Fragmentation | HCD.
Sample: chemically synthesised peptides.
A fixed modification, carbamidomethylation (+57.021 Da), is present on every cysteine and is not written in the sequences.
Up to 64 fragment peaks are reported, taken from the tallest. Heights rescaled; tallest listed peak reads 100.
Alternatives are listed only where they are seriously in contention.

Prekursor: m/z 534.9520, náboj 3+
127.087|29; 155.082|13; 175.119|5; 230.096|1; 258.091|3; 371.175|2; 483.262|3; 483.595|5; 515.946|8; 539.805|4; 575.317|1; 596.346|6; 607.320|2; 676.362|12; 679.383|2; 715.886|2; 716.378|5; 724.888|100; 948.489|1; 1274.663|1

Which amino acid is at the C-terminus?
Arginine, i.e. R.

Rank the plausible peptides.
GPPCILSFRGTLER
Confidence in the match: confident

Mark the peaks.
a2 at 127.087 | b2 at 155.082 | y1 at 175.119 | int PC-CO at 230.096 | int PC at 258.091 | int PCI at 371.175 | y8++ at 483.262 | y12+++ at 483.595 | y13+++ at 515.946 | y9++ at 539.805 | y5 at 575.317 | y10++ at 596.346 | y11++ at 676.362 | y12-H2O++ at 715.886 | y12-NH3++ at 716.378 | y12++ at 724.888 | y8-NH3 at 948.489